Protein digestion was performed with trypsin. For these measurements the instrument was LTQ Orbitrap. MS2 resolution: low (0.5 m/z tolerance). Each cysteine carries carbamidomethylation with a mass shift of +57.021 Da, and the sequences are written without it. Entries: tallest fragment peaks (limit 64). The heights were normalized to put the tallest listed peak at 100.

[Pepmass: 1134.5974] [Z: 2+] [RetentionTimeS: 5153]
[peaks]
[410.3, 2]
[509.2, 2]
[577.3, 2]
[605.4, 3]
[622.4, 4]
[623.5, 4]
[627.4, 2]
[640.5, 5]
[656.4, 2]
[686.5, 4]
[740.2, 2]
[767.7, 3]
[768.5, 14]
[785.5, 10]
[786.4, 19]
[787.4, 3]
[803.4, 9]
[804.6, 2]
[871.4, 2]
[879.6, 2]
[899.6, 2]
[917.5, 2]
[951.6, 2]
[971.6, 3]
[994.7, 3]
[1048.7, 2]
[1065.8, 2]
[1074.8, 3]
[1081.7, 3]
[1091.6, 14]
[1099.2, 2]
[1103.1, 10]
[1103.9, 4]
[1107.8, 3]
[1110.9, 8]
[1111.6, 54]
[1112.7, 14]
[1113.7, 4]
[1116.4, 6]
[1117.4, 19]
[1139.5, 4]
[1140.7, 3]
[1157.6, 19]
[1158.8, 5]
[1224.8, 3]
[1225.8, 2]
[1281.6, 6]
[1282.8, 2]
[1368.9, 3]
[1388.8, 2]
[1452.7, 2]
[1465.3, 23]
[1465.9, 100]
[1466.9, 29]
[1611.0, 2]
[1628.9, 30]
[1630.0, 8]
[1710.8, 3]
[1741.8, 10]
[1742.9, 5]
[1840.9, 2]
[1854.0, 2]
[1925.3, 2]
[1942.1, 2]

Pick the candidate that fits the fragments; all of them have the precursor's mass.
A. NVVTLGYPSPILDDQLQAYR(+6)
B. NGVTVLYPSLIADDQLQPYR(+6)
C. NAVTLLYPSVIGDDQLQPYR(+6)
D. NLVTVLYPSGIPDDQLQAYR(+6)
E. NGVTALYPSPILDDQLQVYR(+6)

Answer D: NLVTVLYPSGIPDDQLQAYR(+6).

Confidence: 0.99
Ion assignments:
b4-18	410.3
b6-18	622.4
b6-17	623.5
b6	640.5
y5	656.4
b7-18	785.5
b7-17	786.4
b7-17 isotope	787.4
b7	803.4
y15^2+	871.4
y7	899.6
y17^2+	971.6
y9	1111.6
y9 isotope	1112.7
b11-18	1139.5
b11	1157.6
b11 isotope	1158.8
y10	1224.8
y10 isotope	1225.8
y11	1281.6
y11 isotope	1282.8
y12	1368.9
y13	1465.9
y13 isotope	1466.9
y14-18	1611.0
y14	1628.9
y14 isotope	1630.0
y15	1741.8
y15 isotope	1742.9
y16	1840.9
b17	1854.0
y17	1942.1